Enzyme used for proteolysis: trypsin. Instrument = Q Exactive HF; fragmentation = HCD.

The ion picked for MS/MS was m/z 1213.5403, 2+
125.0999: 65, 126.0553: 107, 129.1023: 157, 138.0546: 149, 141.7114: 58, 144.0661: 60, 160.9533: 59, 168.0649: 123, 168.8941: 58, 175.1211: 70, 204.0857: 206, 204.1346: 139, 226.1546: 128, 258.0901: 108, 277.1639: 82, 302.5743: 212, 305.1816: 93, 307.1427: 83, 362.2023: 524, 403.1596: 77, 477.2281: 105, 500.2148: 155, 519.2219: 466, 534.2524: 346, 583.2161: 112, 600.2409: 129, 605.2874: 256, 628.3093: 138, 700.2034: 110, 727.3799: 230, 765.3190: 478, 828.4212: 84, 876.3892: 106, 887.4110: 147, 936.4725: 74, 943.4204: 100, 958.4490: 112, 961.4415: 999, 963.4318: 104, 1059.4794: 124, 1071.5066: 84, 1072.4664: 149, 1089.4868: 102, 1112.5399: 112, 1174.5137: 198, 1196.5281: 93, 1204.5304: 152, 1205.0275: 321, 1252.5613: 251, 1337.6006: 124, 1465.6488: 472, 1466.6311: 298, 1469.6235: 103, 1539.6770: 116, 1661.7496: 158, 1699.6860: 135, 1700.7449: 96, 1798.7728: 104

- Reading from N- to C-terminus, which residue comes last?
  K = lysine.

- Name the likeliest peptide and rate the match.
  KPC(cam)LEVC(cam)ATDYQPVC(cam)AGDGTGK
Estimated confidence: secure
Other contenders: n/a

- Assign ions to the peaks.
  {"y2 +GK": 204.1346, "y3 +T": 305.1816, "y4 +G": 362.2023, "y5 +D": 477.2281, "y6 +G": 534.2524, "y7 +A": 605.2874, "y8 +C(cam)": 765.3190, "y10 +PV": 961.4415, "y11 +Q": 1089.4868, "y12 +Y": 1252.5613, "y15 +ATD": 1539.6770, "y16 +C(cam)": 1699.6860, "y17 +V": 1798.7728, "b2 +KP": 226.1546, "b5 +C(cam)LE": 628.3093, "b6 +V": 727.3799, "b7 +C(cam)": 887.4110, "b8 +A": 958.4490, "b10 +TD": 1174.5137, "b11 +Y": 1337.6006, "b12 +Q": 1465.6488, "b14 +PV": 1661.7496, "y1-H2O": 129.1023, "y10-H2O": 943.4204, "y11-NH3": 1072.4664, "prec-H2O^2": 1204.5304, "prec-NH3^2": 1205.0275, "internal-PC(cam)": 258.0901, "internal-PC(cam)LE": 500.2148, "internal-PVC(cam)AGD": 600.2409}

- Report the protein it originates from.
  Uncharacterized protein (GEV33_011538, A0A8J6L9Q9), residues 419 to 440.

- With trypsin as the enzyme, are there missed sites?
  None present.